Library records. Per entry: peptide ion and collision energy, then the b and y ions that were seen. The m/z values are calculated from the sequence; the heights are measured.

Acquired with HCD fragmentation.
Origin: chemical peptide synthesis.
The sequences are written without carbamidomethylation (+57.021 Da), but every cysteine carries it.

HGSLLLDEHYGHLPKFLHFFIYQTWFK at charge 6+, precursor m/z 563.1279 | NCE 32
147.113	550	y1+
195.088	291	b2+
282.120	238	b3+
291.158	108	y4++
294.181	930	y2+
395.204	917	b4+
453.886	251	b12+++
480.261	598	y3+
501.754	125	b9++
508.288	671	b5+
581.308	999	y4+
611.796	108	b11++
680.326	836	b12++
699.034	595	b18+++
709.367	216	y5+
736.399	348	b7+
736.868	402	b13++
748.057	472	b19+++
765.401	161	y11++
791.417	220	y18+++
797.080	565	b20+++
834.774	264	b21+++
865.441	164	b8+
1027.524	160	b25+++

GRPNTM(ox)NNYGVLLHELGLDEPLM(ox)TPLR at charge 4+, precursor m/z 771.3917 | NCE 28
175.119	48	y1+
214.130	37	b2+
317.173	18	y5++
373.715	22	y6++
385.256	133	y3+
394.179	25	b7++
422.241	999	y7++
425.226	11	b4+
451.201	111	b8++
486.303	206	y4+
486.763	26	y8++
526.273	47	b5+
532.733	191	b9++
561.243	53	b10++
600.818	11	y10++
610.777	55	b11++
628.312	12	b17+++
629.329	11	y11++
633.339	361	y5+
667.320	32	b12++
673.309	38	b6+
704.349	16	b19+++
723.862	14	b13++
746.423	141	y6+
766.072	37	y20+++
779.715	14	b21+++
787.352	26	b7+
792.391	39	b14++
818.922	26	y14++
843.476	490	y7+
856.912	64	b15++
875.464	16	y15++
901.394	64	b8+
913.454	138	b16++
932.006	35	y16++
941.965	176	b17++
972.518	57	y8+
981.540	18	y17++
998.507	142	b18++
1010.051	107	y18++
1056.021	224	b19++
1087.545	45	y9+
1091.583	41	y19++
1120.542	461	b20++
1220.548	25	b11+
1225.610	23	b22++
1257.651	26	y11+
1446.716	29	b13+

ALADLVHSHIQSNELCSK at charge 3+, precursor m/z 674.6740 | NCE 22
147.113	34	y1+
185.128	469	b2+
234.145	40	y2+
256.166	99	b3+
371.193	117	b4+
394.175	25	y3+
472.751	130	b9++
483.221	27	y8++
484.277	88	b5+
507.260	41	y4+
529.293	129	b10++
539.763	107	y9++
583.345	67	b6+
593.322	159	b11++
608.293	46	y10++
636.302	18	y5+
636.838	39	b12++
651.809	191	y11++
693.860	18	b13++
720.338	351	y12++
750.345	36	y6+
758.381	54	b14++
769.873	385	y13++
807.436	9	b8+
814.923	29	b15++
826.415	176	y14++
837.377	114	y7+
883.928	320	y15++
894.939	47	b16++
919.447	999	y16++
938.455	18	b17++
944.495	65	b9+
965.436	101	y8+
1078.520	23	y9+
1302.611	9	y11+

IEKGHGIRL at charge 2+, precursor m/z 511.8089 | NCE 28
132.102	127	y1+
243.134	156	b2+
390.746	999	y7++
446.262	245	b8++
455.267	687	y8++
458.309	254	y4+
595.367	205	y5+
652.389	450	y6+
780.484	427	y7+
909.526	151	y8+

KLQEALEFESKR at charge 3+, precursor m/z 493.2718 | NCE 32
175.119	268	y1+
195.627	74	y3++
242.186	45	b2+
250.147	23	b4++
260.148	21	y4++
285.666	39	b5++
303.214	62	y2+
333.682	418	y5++
370.245	54	b3+
390.246	613	y3+
398.203	83	y6++
454.745	67	y7++
490.264	65	y8++
499.287	169	b4+
519.289	670	y4+
554.785	57	y9++
570.325	537	b5+
618.815	80	y10++
666.357	999	y5+
675.357	100	y11++
683.409	348	b6+
795.400	570	y6+
812.451	280	b7+
908.484	112	y7+
959.520	53	b8+
979.521	116	y8+
1108.563	105	y9+

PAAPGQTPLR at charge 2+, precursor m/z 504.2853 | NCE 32
169.097	589	b2+
175.119	29	y1+
240.134	365	b3+
337.187	11	b4+
384.722	289	y7++
394.208	2	b5+
420.240	95	y8++
486.303	52	y4+
614.362	35	y5+
623.315	2	b7+
671.383	145	y6+
768.436	999	y7+
839.473	304	y8+
910.510	220	y9+

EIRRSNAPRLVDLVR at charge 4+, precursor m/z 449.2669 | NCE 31
175.119	426	y1+
194.139	15	y3++
251.653	15	y4++
274.187	157	y2+
278.172	64	b4++
301.187	13	y5++
321.688	15	b5++
323.206	19	y8+++
360.872	192	b9+++
387.271	530	y3+
398.567	17	b10+++
399.235	63	b3+
414.228	90	b7++
431.590	40	b11+++
435.780	13	y7++
465.944	78	y12+++
469.932	999	b12+++
484.306	590	y8++
502.298	518	y4+
507.627	241	b13+++
519.825	204	y9++
540.650	212	b14+++
576.846	95	y10++
601.367	104	y5+
620.362	106	y11++
704.394	31	b12++
714.451	78	y6+
760.936	34	b13++

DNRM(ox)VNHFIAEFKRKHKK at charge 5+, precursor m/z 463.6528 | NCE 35
138.094	15	y3+++
147.113	999	y1+
193.593	39	b3++
230.077	29	b2+
267.110	52	b4++
275.208	222	y2+
324.547	334	y7+++
348.735	28	y5++
386.178	117	b3+
412.267	42	y3+
412.783	91	y6++
442.196	237	b7++
486.317	196	y7++
515.730	149	b8++
523.644	58	y12+++
550.838	149	y8++
572.272	54	b9++
586.357	313	y9++
607.790	36	b10++
632.282	34	b5+
642.899	126	y10++
716.433	65	y11++
746.325	51	b6+

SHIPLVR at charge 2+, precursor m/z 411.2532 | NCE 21
175.119	26	y1+
225.098	665	b2+
242.666	1	y4++
274.187	3	y2+
299.208	2	y5++
338.182	526	b3+
367.737	88	y6++
387.271	6	y3+
435.235	1	b4+
484.324	999	y4+
548.319	4	b5+
597.408	403	y5+
647.388	9	b6+
734.467	1	y6+

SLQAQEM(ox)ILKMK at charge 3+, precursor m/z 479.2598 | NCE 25
147.113	186	y1+
201.123	484	b2+
278.153	84	y2+
329.182	72	b3+
400.219	20	b4+
406.248	61	y3+
454.751	33	y7++
518.780	57	y8++
519.332	70	y4+
528.278	19	b5+
554.299	659	y9++
618.328	999	y10++
632.416	27	y5+
645.333	42	b11++
779.452	29	y6+
908.494	34	y7+

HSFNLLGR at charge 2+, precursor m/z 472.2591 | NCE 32
175.119	110	y1+
225.098	528	b2+
232.140	65	y2+
300.150	1	b5++
345.224	73	y3+
372.167	25	b3+
458.309	72	y4+
486.210	35	b4+
572.352	188	y5+
599.294	49	b5+
712.378	14	b6+
719.420	567	y6+
769.399	8	b7+
806.452	999	y7+

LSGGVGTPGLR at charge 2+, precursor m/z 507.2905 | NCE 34
175.119	304	y1+
201.123	371	b2+
258.145	50	b3+
288.203	43	y2+
315.166	148	b4+
414.235	44	b5+
442.277	388	y4+
543.325	117	y5+
600.346	999	y6+
699.415	126	y7+
756.436	135	y8+
813.458	681	y9+
900.490	490	y10+

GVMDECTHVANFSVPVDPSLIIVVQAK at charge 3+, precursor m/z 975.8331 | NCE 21
147.113	5	y1+
218.150	6	y2+
346.208	8	y3+
445.277	14	y4+
534.345	33	y10++
544.345	8	y5+
607.750	29	b11++
657.429	24	y6+
681.284	68	b12++
689.919	999	y13++
724.800	96	b13++
739.453	49	y14++
770.513	16	y7+
774.334	108	b14++
822.861	18	b15++
883.598	7	y8+
929.909	20	b17++
1029.413	18	b9+
1067.682	125	y10+
1100.450	26	b10+
1117.631	7	y21++
1135.035	8	b21++
1182.709	73	y11+
1191.577	8	b22++
1197.646	6	y22++
1214.493	16	b11+
1241.111	6	b23++
1281.778	28	y12+
1319.681	7	y24++
1361.561	16	b12+
1378.830	556	y13+
1448.593	23	b13+
1477.899	12	y14+
1547.662	266	b14+
1564.931	8	y15+

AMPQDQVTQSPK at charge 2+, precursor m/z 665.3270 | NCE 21
147.113	1	y1+
203.085	18	b2+
244.166	5	y2+
300.138	1	b3+
331.198	10	y3+
428.196	2	b4+
459.256	3	y4+
515.762	1	y9++
543.223	3	b5+
560.304	11	y5+
564.288	999	y10++
629.808	10	y11++
659.372	5	y6+
671.282	2	b6+
770.350	4	b7+
787.431	6	y7+
871.398	1	b8+
902.458	15	y8+
999.456	5	b9+
1030.516	5	y9+
1086.488	3	b10+
1127.569	50	y10+